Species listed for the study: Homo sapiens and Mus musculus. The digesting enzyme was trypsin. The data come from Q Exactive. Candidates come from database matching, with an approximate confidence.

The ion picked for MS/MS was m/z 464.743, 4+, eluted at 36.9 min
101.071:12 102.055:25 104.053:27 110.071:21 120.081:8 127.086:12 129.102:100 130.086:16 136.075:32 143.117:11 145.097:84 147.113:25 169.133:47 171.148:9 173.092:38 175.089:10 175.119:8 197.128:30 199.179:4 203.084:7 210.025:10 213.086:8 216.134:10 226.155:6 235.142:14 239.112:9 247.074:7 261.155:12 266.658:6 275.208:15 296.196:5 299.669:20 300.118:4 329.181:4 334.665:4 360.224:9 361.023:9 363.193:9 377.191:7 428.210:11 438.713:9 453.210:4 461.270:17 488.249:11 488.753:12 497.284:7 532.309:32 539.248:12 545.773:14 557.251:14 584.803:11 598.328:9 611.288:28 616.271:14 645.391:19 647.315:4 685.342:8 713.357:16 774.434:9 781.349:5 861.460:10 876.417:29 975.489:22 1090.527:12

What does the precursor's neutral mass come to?
1854.943 Da, obtained as 4 × (m/z − 1.00728).

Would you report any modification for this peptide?
The answer is no.

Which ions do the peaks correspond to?
ion	m/z
y1 +K	147.113
y2 +N	261.155
y3 +V	360.224
y4 +H	497.284
y5 +T	598.328
y5²⁺	299.669
y6 +D	713.357
y7 +Y	876.417
y7²⁺	438.713
y8 +V	975.489
y8²⁺	488.249
b2 +KP	226.155
b4 +DS	428.210
y1-H2O	129.102
y1-NH3	130.086
b6-NH3²⁺	334.665
PVV internal	296.196
PDS internal	300.118
DTHV internal	453.210
immonium E	102.055
immonium H	110.071
immonium Y	136.075
y8²⁺+i	488.753

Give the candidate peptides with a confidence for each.
KPDSKEPVVYDTHVNK, probability 0.99
Further peaks fit a co-eluting peptide: TAMDNSEIAGEKK/3 at m/z 465.22, with b2 173.092, y2 275.208, y4 461.270, y5 532.309, y6 645.391, y7 774.434, y8 861.460